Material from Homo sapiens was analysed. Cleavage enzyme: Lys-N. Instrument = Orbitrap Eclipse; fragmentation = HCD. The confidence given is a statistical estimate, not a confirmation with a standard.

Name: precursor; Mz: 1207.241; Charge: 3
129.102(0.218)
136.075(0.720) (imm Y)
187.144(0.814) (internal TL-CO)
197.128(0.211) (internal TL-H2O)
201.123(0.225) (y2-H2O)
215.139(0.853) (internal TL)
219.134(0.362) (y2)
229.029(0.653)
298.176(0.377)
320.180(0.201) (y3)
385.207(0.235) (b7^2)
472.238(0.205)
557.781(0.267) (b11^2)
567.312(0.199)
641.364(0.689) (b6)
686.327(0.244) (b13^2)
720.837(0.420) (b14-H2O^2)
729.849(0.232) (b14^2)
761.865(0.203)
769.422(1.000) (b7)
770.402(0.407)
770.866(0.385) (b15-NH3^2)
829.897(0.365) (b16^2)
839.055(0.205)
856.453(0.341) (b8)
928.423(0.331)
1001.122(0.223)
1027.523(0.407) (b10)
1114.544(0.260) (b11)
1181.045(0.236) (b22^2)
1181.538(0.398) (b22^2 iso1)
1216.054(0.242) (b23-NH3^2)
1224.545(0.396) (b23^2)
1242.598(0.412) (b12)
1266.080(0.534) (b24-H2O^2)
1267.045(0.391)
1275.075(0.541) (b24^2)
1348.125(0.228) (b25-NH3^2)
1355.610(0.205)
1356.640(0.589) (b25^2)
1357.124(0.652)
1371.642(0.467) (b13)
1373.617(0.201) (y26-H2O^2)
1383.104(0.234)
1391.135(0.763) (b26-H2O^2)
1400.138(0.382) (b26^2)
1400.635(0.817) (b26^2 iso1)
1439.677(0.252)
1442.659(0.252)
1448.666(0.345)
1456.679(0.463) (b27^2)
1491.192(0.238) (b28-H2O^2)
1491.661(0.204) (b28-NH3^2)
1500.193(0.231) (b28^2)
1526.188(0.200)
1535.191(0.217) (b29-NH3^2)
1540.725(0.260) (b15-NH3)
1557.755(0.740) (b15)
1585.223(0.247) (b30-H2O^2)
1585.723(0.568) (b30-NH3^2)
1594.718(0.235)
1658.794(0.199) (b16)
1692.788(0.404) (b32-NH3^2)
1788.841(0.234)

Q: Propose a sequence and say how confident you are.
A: KVDNALQSGNSQESVTEQDSKDSTYSLSSTLTLS - confident, 99%

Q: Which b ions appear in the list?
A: b6, b7, b8, b10, b11, b12, b13, b14, b15, b16, b22, b23, b24, b25, b26, b27 and b28.

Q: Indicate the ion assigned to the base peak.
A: That's b7 at m/z 769.422, in other words the first 7 residues (KVDNALQ), charge 1+.